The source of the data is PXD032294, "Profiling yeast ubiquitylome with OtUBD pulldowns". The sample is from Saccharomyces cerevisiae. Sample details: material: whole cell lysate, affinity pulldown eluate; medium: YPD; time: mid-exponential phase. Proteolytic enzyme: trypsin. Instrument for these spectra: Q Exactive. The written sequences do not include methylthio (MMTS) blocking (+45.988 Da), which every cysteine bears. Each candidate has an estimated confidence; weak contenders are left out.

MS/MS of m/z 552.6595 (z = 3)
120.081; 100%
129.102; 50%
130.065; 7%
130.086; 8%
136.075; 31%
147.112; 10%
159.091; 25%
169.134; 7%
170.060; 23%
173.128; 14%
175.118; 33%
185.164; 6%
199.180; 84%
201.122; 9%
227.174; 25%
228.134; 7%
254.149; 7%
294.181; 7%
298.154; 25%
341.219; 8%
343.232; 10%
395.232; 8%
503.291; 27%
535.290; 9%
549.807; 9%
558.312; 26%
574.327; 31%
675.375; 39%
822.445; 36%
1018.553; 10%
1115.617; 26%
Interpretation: LIWKPPVFTASQLR
Probability: 99%
Alternative assignments: none
Elemental formula: C80H126N20O18
Monoisotopic mass: 1654.9559 Da
Share of listed intensity explained: 65%
Cleavages seen: 8 of 13
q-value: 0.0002
Protein match: Histone acetyltransferase ESA1 (ESA1, Q08649)
Residues: 429-442
Organism: Saccharomyces cerevisiae
Observed mass: 1654.957 Da
Ions assigned:
  120.081 imm. F
  159.091 imm. W
  175.118 y1+
  199.180 a2+
  227.174 b2+
  294.181 internal PPV
  503.291 y4+
  558.312 y10++
  574.327 y5+
  675.375 y6+
  822.445 y7+
  1018.553 y9+
  1115.617 y10+